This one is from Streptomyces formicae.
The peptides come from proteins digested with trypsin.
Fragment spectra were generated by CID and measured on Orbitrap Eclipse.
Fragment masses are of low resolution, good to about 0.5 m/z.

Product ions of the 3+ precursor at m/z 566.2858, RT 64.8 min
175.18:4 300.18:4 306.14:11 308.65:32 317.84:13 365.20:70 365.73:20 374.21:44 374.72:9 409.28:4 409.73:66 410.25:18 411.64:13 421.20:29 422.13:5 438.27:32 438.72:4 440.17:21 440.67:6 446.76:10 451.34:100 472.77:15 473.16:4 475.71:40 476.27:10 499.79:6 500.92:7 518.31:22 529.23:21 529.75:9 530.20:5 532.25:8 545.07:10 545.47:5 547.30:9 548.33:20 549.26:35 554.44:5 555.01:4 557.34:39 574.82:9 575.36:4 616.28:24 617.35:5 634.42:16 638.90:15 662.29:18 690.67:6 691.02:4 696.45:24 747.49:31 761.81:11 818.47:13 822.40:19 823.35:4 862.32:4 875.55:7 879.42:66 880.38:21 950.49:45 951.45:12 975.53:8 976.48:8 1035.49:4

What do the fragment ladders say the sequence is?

The neutral mass of the precursor (m/z 566.2858, 3+) is 1695.836 Da.

In the y series, reading runs from the C-terminus and begins at water plus a proton (19.018):
y1 175.18: +156.16 = R
y2 306.14: +130.96 = M
y3 421.20: +115.06 = D
y4 549.26: +128.06 = Q
y5 662.29: +113.03 = L/I
y6 822.40: +160.11 = C(+57.02)
y7 879.42: +57.02 = G
y8 950.49: +71.07 = A
From the end of the y ladder to the whole peptide (MH+): 746.35 = residues not identified by this step

b series from the N-terminal end, starting value H+ (1.007):
b2 547.30: +546.29 = a gap consistent with E + L/I, or N + Q, after taking off the terminal +304.21
b3 634.42: +87.12 = S
b4 747.49: +113.07 = L/I
b5 818.47: +70.98 = A
b6 875.55: +57.08 = G
b7 1035.49: +159.94 = C(+57.02)

These singly charged ions give only part of the sequence: [546.29]SLAGC[+57.0215]LQDMR. L stands for leucine or isoleucine, which have the same mass.

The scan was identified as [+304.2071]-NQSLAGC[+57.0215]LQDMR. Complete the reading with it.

[+304.2071]-NQ weighs 546.309, for the gap of 546.29.
Total: 1695.836 Da calculated, 1695.836 Da from the precursor.

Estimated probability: 99%
Peaks accounted for:
175.18,y1
306.14,y2
317.84,b3^2+
374.21,b4^2+
409.73,b5^2+
411.64,y6^2+
421.20,y3
422.13,y3 13C
438.27,b6^2+
440.17,y7^2+
475.71,y8^2+
518.31,b7^2+
547.30,b2
549.26,y4
574.82,b8^2+
616.28,b3-H2O
634.42,b3
638.90,b9^2+
662.29,y5
696.45,b10^2+
747.49,b4
761.81,b11^2+
818.47,b5
822.40,y6
823.35,y6 13C
875.55,b6
879.42,y7
880.38,y7 13C
950.49,y8
951.45,y8 13C
1035.49,b7